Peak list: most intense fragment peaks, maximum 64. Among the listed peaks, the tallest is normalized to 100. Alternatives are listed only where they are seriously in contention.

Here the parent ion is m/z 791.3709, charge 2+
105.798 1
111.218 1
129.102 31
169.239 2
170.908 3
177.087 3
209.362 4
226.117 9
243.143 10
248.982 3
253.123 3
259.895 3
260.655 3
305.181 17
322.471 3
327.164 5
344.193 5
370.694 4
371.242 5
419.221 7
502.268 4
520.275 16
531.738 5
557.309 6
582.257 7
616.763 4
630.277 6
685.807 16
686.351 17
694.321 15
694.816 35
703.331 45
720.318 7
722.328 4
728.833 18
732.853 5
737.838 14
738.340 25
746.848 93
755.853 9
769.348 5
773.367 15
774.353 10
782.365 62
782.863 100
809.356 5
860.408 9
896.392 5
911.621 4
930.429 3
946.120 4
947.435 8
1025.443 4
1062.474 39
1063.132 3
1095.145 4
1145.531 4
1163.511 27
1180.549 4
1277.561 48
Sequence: LTRGEESSSDTNKSA (99%)
Formula: C61H104N20O29; Intensity explained: 79%; Precursor neutral mass: 1580.727 Da; Order not shown by the fragments: L1-R3, G4-E5
Peak assignments:
105.798 1 ?
111.218 1 ?
129.102 31 ?
169.239 2 ?
170.908 3 ?
177.087 3 y_2
209.362 4 ?
226.117 9 ?
243.143 10 int. NK
248.982 3 ?
253.123 3 ?
259.895 3 ?
260.655 3 ?
305.181 17 y_3
322.471 3 ?
327.164 5 ?
344.193 5 int. TNK
370.694 4 ?
371.242 5 b_3
419.221 7 y_4
502.268 4 y_5-H2O
520.275 16 y_5
531.738 5 b_10(2+)
557.309 6 b_5
582.257 7 b_11(2+)
616.763 4 ?
630.277 6 b_12-H2O(2+)
685.807 16 ?
686.351 17 b_6
694.321 15 b_13-H2O(2+)
694.816 35 b_13-NH3(2+)
703.331 45 b_13(2+)
720.318 7 ?
722.328 4 y_7
728.833 18 ?
732.853 5 ?
737.838 14 b_14-H2O(2+)
738.340 25 b_14-NH3(2+)
746.848 93 b_14(2+)
755.853 9 ?
769.348 5 ?
773.367 15 b_7
774.353 10 ?
782.365 62 parent-H2O(2+)
782.863 100 parent-NH3(2+)
809.356 5 y_8
860.408 9 b_8
896.392 5 y_9
911.621 4 ?
930.429 3 b_9-NH3
946.120 4 ?
947.435 8 b_9
1025.443 4 y_10
1062.474 39 b_10
1063.132 3 ?
1095.145 4 ?
1145.531 4 ?
1163.511 27 b_11
1180.549 4 ?
1277.561 48 b_12

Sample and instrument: Sample conditions: run type: standard. Peptide fragmentation: HCD. Source: synthetic peptides.